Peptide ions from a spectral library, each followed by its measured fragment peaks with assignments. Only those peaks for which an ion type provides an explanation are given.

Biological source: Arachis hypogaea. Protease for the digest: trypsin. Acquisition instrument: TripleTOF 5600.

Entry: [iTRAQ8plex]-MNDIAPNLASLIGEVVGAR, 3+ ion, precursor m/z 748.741
175.122=12 "y1";
286.147=16 "y3-NH3";
303.178=8 "y3";
325.189=19 "PNL internal";
385.215=7 "y4-NH3";
396.227=7 "IAPN internal";
402.245=7 "y4";
436.255=16 "b1";
501.318=14 "y5";
630.360=8 "y6";
665.322=100 "b3";
687.377=77 "y7";
778.407=41 "b4";
800.460=44 "y8";
849.443=85 "b5";
913.546=13 "y9";
1000.578=31 "y10";
1060.533=29 "b7";
1071.622=7 "y11";
1173.616=10 "b8";
1313.667=9 "b10-H2O"
ID confidence: almost certain

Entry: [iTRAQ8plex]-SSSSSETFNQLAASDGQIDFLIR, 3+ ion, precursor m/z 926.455
175.122=100 "y1";
305.213=41 "whole tag";
548.362=90 "y4";
653.343=43 "b4";
663.377=56 "y5";
722.357=40 "b5-H2O";
869.416=81 "b6";
952.457=68 "b7-H2O";
1059.568=39 "y9-NH3";
1117.531=46 "b8";
1163.590=37 "y10";
1231.583=41 "b9";
1234.624=77 "y11";
1305.671=75 "y12";
1359.610=79 "b10"
ID confidence: almost certain

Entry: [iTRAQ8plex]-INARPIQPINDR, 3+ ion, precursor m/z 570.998
158.093=41 "y1-NH3";
175.120=100 "y1";
404.190=28 "y3";
418.298=68 "b1";
549.336=69 "b7²⁺";
614.326=34 "y5";
952.526=55 "y8";
969.602=42 "b6"
ID confidence: almost certain